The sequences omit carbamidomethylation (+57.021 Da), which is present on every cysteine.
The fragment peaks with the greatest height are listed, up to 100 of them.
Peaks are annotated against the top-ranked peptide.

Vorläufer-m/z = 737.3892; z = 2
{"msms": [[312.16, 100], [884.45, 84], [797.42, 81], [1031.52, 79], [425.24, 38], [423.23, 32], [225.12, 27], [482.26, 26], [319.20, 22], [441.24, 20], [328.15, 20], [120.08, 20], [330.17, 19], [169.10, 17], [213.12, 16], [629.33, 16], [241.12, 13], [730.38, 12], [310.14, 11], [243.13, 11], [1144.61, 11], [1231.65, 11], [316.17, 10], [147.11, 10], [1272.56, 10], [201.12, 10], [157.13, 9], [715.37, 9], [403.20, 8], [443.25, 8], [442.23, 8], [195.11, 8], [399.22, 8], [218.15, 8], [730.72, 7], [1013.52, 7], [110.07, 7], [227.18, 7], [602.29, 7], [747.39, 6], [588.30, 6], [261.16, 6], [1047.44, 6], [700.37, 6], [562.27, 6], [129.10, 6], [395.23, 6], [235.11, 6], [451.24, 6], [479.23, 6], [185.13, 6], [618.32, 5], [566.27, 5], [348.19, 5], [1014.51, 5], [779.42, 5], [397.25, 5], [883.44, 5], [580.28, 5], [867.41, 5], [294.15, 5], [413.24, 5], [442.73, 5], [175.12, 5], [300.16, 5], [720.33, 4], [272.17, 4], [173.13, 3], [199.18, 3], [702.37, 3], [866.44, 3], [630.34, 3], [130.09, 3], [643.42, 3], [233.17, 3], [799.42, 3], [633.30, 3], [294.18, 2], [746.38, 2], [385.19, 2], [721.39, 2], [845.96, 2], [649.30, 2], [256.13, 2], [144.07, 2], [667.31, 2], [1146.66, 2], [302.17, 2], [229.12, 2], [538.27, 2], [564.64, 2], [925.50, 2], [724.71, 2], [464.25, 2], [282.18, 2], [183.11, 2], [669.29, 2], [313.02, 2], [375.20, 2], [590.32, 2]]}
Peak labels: 120.08 (F immonium), 129.10 (y1-H2O), 130.09 (y1-NH3), 144.07 (b1), 147.11 (y1), 169.10 (PA internal), 201.12 (y2-NH3), 218.15 (y2), 225.12 (b2-H2O), 235.11 (FS internal), 243.13 (b2), 256.13 (SPA internal), 302.17 (a3), 312.16 (b3-H2O), 316.17 (PAF internal), 319.20 (y3), 330.17 (b3), 348.19 (SLF internal), 399.22 (y7^2), 403.20 (FSPA internal), 425.24 (b4-H2O), 442.73 (y8^2), 443.25 (b4), 464.25 (y4-H2O), 479.23 (PAFY internal), 482.26 (y4), 580.28 (PAFYT internal), 590.32 (b5), 629.33 (y5), 700.37 (y6), 779.42 (y7-H2O), 797.42 (y7), 866.44 (y8-H2O), 884.45 (y8), 1013.52 (y9-H2O), 1014.51 (y9-NH3), 1031.52 (y9), 1144.61 (y10), 1231.65 (y11)
Assignment: [+42.0106]-TVSLFSPAFYTAK
Confidence in the match: 99%
Elemental formula: C71H104N14O20
Monoisotopic mass: 1472.7551 Da
Explained intensity: 66%
Bonds covered: 12 of 12
Organism: Homo sapiens
Measured neutral mass: 1472.764 Da
Order taken from the database: none

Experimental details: Sampled organism(s): Homo sapiens. Digestion of the proteins employed trypsin. How were the ions fragmented? By HCD.